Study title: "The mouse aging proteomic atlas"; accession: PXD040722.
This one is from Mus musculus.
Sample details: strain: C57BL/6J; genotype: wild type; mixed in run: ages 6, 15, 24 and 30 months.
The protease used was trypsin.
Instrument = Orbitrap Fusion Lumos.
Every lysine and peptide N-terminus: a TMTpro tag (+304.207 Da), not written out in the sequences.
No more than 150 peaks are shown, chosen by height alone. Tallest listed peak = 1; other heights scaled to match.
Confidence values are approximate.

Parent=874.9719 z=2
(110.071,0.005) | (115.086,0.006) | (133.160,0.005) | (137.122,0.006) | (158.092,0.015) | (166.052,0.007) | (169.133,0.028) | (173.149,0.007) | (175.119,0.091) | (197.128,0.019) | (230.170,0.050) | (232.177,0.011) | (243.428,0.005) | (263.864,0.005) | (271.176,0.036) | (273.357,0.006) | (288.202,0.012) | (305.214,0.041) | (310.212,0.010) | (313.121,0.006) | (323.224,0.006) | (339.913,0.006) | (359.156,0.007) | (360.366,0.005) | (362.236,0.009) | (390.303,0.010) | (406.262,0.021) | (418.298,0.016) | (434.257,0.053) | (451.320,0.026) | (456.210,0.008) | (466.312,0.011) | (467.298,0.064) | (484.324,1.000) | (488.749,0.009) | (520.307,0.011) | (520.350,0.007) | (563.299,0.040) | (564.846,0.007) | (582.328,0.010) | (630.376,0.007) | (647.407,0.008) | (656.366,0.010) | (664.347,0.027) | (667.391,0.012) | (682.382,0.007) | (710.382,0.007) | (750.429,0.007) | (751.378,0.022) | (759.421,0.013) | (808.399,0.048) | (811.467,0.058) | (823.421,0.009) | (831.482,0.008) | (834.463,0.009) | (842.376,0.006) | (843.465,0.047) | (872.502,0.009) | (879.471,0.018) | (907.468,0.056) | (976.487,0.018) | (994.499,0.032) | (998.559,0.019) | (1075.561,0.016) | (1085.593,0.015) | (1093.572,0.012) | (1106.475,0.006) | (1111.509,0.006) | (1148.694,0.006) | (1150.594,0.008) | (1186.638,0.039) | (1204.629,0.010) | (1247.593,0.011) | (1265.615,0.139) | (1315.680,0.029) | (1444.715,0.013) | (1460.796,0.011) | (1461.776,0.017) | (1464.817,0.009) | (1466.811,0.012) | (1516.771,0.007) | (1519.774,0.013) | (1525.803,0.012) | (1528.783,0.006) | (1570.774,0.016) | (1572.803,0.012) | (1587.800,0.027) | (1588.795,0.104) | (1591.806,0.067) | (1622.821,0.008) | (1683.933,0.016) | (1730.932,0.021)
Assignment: EETSGVSVGDPVLR
Probability correct: 99%
Alternative assignments: none
Precursor error: +0.9 ppm
Explained intensity: 70%
Bond coverage: 12 of 13
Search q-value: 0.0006
From protein: V-type proton ATPase catalytic subunit A (Atp6v1a, P50516)
Neutral mass: 1747.929 Da
Cleavage: one end was not made by the enzyme
Fragment assignments:
158.09	y1-NH3
169.13	PV-CO internal
175.12	y1
197.13	PV internal
271.18	y2-NH3
288.20	y2
305.21	intact tag
310.21	PVL internal
359.16	SVGD internal
406.26	a1
434.26	b1
466.31	y4-H2O
467.30	y4-NH3
484.32	y4
563.30	b2
582.33	y5-NH3
656.37	y6
664.35	b3
751.38	b4
808.40	b5
879.47	a6
907.47	b6
976.49	b7-H2O
994.50	b7
998.56	y10
1075.56	b8-H2O
1085.59	y11
1093.57	b8
1150.59	b9
1186.64	y12
1265.62	b10
1315.68	y13